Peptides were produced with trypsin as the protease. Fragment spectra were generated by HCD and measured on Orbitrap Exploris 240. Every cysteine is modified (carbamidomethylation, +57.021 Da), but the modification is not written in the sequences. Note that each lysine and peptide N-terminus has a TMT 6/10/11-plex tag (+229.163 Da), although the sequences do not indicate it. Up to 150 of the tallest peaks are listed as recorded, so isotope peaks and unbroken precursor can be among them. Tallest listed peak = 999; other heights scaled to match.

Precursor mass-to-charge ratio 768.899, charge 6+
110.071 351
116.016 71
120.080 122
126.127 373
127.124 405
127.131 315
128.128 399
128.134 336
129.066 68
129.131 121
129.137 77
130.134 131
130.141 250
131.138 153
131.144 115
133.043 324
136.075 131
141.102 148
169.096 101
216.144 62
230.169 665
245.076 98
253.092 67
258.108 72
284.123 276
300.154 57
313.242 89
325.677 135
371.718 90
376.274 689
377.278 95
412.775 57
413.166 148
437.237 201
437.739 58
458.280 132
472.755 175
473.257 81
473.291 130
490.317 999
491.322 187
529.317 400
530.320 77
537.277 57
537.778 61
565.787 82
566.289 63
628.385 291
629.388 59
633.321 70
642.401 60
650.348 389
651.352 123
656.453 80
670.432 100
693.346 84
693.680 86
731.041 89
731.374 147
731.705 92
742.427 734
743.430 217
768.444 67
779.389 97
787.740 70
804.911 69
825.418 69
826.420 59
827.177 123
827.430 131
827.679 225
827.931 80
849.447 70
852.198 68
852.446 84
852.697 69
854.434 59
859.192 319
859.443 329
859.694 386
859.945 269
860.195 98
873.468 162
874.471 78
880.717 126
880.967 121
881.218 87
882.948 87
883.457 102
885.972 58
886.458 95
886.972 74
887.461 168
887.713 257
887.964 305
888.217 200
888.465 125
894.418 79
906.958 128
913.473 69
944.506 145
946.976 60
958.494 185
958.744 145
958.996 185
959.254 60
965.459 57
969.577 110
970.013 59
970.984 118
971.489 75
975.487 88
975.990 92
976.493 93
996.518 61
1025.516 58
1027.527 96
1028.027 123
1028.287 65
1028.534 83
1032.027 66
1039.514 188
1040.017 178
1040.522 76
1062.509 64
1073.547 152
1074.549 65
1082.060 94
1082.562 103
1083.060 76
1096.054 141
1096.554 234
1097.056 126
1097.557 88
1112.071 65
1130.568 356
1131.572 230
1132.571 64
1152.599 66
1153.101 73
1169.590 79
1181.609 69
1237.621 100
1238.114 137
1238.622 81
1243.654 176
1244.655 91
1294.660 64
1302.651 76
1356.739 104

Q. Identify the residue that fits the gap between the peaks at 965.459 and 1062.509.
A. They sit 97.050 apart, and that matches proline (P) (residue mass 97.053).

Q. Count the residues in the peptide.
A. The peptide is 32 residues long.

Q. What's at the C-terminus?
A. K (lysine).

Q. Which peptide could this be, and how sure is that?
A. VEAVNMAEGIIHDTETKMEEFKDQLPADECNK
ID confidence: firm

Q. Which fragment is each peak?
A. y1+ +K = 376.274 | y2+ +N = 490.317 | y3+ +C = 650.348 | y3++ = 325.677 | y4+ +E = 779.389 | y5+ +D = 894.418 | y6+ +A = 965.459 | y7+ +P = 1062.509 | b2+ +VE = 458.280 | b3+ +A = 529.317 | b4+ +V = 628.385 | b5+ +N = 742.427 | b6+ +M = 873.468 | b7+ +A = 944.506 | b8+ +E = 1073.547 | b9+ +G = 1130.568 | b10+ +I = 1243.654 | b11+ +I = 1356.739 | b13++ +HD = 804.911 | y2-NH3+ = 473.291 | y3-NH3+ = 633.321 | internal AEG = 258.108 | internal PAD = 284.123 | internal EAV = 300.154 | internal PADE = 413.166 | imm H = 110.071 | imm F = 120.080 | imm C(cam) = 133.043 | whole tag = 230.169 | reporter = 126.127 | reporter = 127.124 | reporter = 127.131 | reporter = 128.128 | reporter = 128.134 | reporter = 129.131 | reporter = 129.137 | reporter = 130.134 | reporter = 130.141 | reporter = 131.138 | reporter = 131.144 | y1+ M+1 = 377.278 | y2+ M+1 = 491.322 | b3+ M+1 = 530.320 | b4+ M+1 = 629.388 | y3+ M+1 = 651.352 | b5+ M+1 = 743.430 | b6+ M+1 = 874.471 | b8+ M+1 = 1074.549 | b9+ M+1 = 1131.572 | b9+ M+2 = 1132.571 | b10+ M+1 = 1244.655

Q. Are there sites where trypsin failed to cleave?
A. Missed after K17 and K22; count 2.